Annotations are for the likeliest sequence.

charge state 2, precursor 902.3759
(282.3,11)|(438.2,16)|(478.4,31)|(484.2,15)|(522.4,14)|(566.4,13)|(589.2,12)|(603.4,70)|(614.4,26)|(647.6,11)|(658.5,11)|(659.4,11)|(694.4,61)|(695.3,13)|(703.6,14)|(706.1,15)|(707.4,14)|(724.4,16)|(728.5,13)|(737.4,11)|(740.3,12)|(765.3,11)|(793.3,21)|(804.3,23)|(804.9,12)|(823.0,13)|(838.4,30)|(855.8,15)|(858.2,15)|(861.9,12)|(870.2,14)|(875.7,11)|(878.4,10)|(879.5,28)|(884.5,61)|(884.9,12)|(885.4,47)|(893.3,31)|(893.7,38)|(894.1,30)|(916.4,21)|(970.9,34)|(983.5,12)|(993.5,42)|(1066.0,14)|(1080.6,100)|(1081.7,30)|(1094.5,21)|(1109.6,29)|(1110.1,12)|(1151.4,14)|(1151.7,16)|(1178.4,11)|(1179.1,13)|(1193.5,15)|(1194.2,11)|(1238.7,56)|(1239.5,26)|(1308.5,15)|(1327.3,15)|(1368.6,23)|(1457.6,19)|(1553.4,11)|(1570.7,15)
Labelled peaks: 478.4 (y4), 694.4 (y6 +SE), 879.5 (y8 +NA), 993.5 (y9 +N), 1080.6 (y10 +S), 1151.7 (y11 +A), 1238.7 (y12 +S), 566.4 (b5), 724.4 (b7 +SA), 1457.6 (b14), 1570.7 (b15 +I), 1308.5 (b13-H2O), 793.3 (b8-H2O or y15^2+), 893.7 (precursor-H2O^2+), 695.3 (y6 isotope), 1081.7 (y10 isotope), 1239.5 (y12 isotope)
Match: MSAM[Oxidation]ESASNNASEMISK
Reliability: 0.75
Next best: M[Oxidation]SAMESASNNASEMISK [0.25]
The site of the modification is ambiguous.
Species: Prymnesium parvum

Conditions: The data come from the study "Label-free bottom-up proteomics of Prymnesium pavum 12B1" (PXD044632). This one is from Prymnesium parvum. Experimental condition: strain: 12B1; material: lyophilized cell pellet; extract: tryptic peptides (urea/SDS lysate). Cleavage enzyme: trypsin. Fragmentation by CID; spectra measured on Orbitrap Fusion. Fragment masses are of low resolution, good to about 0.5 m/z.